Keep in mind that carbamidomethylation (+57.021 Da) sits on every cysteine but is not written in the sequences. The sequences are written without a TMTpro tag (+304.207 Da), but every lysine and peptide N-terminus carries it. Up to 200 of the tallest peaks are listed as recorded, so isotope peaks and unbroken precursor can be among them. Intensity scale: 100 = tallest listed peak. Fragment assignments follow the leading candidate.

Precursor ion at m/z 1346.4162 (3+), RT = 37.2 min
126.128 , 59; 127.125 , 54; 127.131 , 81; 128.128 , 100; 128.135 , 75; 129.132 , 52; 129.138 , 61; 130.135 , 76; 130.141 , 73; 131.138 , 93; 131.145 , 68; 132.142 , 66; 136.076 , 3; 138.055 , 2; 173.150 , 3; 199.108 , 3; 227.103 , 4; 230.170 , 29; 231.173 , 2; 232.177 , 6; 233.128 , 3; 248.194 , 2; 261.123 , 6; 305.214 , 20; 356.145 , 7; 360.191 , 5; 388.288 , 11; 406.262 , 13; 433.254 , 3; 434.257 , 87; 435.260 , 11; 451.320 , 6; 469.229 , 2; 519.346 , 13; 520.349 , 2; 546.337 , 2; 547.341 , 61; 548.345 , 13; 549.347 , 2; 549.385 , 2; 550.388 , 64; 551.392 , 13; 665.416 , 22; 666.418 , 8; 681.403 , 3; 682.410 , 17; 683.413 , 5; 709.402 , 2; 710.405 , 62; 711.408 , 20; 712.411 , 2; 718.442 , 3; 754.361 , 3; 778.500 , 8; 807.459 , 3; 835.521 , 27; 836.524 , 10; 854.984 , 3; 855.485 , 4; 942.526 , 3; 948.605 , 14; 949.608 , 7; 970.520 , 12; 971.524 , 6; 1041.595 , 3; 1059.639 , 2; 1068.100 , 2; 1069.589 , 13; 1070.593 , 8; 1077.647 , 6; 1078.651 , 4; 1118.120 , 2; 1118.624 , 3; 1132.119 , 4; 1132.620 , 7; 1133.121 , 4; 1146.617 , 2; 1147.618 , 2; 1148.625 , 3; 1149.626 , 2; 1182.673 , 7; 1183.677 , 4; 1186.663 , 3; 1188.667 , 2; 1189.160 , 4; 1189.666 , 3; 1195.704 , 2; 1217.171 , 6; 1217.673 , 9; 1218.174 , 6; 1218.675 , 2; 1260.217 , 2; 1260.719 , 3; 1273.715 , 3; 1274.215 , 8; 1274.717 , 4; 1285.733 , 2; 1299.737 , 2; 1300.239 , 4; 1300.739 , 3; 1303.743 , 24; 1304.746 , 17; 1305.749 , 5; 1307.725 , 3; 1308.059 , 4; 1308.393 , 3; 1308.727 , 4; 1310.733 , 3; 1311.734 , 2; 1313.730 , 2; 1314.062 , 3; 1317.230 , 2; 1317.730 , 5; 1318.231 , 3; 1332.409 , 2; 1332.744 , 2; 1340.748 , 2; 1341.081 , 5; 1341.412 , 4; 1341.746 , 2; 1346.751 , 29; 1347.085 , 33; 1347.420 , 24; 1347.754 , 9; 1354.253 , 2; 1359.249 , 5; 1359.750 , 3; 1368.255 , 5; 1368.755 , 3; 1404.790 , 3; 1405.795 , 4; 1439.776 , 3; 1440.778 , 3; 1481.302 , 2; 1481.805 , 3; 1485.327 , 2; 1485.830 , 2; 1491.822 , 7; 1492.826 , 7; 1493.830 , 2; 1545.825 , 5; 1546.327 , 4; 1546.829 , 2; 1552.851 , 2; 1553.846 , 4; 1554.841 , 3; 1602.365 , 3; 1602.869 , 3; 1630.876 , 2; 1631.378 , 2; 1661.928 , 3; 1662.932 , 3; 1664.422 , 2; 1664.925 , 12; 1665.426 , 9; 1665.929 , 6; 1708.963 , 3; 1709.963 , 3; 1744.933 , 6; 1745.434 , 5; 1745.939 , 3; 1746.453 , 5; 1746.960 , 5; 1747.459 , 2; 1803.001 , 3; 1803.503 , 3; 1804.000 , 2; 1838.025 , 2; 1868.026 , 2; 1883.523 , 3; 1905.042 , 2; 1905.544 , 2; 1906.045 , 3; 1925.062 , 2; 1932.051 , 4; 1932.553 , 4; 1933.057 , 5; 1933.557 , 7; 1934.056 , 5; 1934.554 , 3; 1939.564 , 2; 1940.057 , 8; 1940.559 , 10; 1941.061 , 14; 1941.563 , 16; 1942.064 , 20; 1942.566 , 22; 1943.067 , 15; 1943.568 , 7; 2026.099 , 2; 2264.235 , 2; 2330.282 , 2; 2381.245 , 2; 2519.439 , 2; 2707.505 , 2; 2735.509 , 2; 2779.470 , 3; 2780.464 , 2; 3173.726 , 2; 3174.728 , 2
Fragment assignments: 550.39 y2 +KV; 665.42 y3 +D; 778.50 y4 +L; 835.52 y5 +G; 948.61 y6 +L; 1077.65 y7 +E; 1303.74 y9 +PE; 1404.79 y10 +T; 1491.82 y11 +S; 1661.93 y13 +GI; 1299.74 y21^2; 1664.42 y27^2; 434.26 b1 +E; 547.34 b2 +I; 710.41 b3 +Y; 807.46 b4 +P; 970.52 b5 +Y; 1069.59 b6 +V; 1182.67 b7 +I; 1310.73 b8 +Q; 1439.78 b9 +E; 1552.85 b10 +L; 1708.96 b11 +R; 854.98 b11^2; 1132.12 b16^2; 1188.67 b17^2 +L; 1217.17 b18^2 +G; 1273.72 b19^2 +I; 1317.23 b20^2 +S; 1059.64 y7-H2O; 1285.73 y9-H2O; 1359.25 b21-NH3^2; 406.26 a1; 519.35 a2; 682.41 a3; 942.53 a5; 1041.60 a6; 1340.75 parent-NH3^3; 199.11 int PT; 227.10 int PE; 233.13 int YP-CO; 261.12 int YP; 356.15 int PEE; 360.19 int PYV; 469.23 int PEEL; 718.44 int GLDK; 136.08 immonium Y; 305.21 intact tag; 126.13 reporter; 127.13 reporter; 127.13 reporter; 128.13 reporter; 128.14 reporter; 129.13 reporter; 129.14 reporter; 130.14 reporter; 130.14 reporter; 131.14 reporter; 131.15 reporter; 132.14 reporter; 435.26 b1 13C; 520.35 a2 13C; 548.35 b2 13C; 549.35 b2 13C2; 551.39 y2 13C; 666.42 y3 13C; 683.41 a3 13C; 711.41 b3 13C; 712.41 b3 13C2; 836.52 y5 13C; 855.49 b11^2 13C; 949.61 y6 13C; 971.52 b5 13C; 1070.59 b6 13C; 1078.65 y7 13C; 1132.62 b16^2 13C; 1133.12 b16^2 13C2; 1183.68 b7 13C; 1189.16 b17^2 13C; 1189.67 b17^2 13C2; 1217.67 b18^2 13C; 1218.17 b18^2 13C2; 1218.68 b18^2 13C3; 1300.24 y21^2 13C; 1300.74 y21^2 13C2; 1304.75 y9 13C; 1305.75 y9 13C2; 1311.73 b8 13C; 1317.73 b20^2 13C; 1318.23 b20^2 13C2; 1341.08 parent-NH3^3 13C; 1341.41 parent-NH3^3 13C2; 1341.75 parent-NH3^3 13C3; 1359.75 b21-NH3^2 13C; 1405.80 y10 13C; 1440.78 b9 13C; 1492.83 y11 13C; 1493.83 y11 13C2; 1553.85 b10 13C; 1554.84 b10 13C2; 1662.93 y13 13C; 1709.96 b11 13C
Peptide matches:
- EIYPYVIQELRPTLNELGISTPEELGLDKV (confident)
Formula: C172[13C]14H300N38[15N]4O56
Theoretical neutral mass: 4036.2269 Da
Bonds covered: 23 of 29
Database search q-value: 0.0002
From protein: Cytochrome c oxidase subunit 5A, mitochondrial (Cox5a, P12787)
Residues: 117-146
Measured neutral mass: 4036.227 Da
Order not shown by the fragments: P12-E16, P22-E23, K29-V30

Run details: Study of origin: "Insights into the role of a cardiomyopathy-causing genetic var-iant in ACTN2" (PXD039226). The sample originates from Mus musculus. Recorded for this sample: strain: C57BL/6J; material: embryonic heart ventricle; time: embryonic day 15.5; multiplexed genotypes: wild type and homozygous Actn2 p.Met228Thr (6 each). Digestion: trypsin. Instrument of acquisition: Q Exactive HF.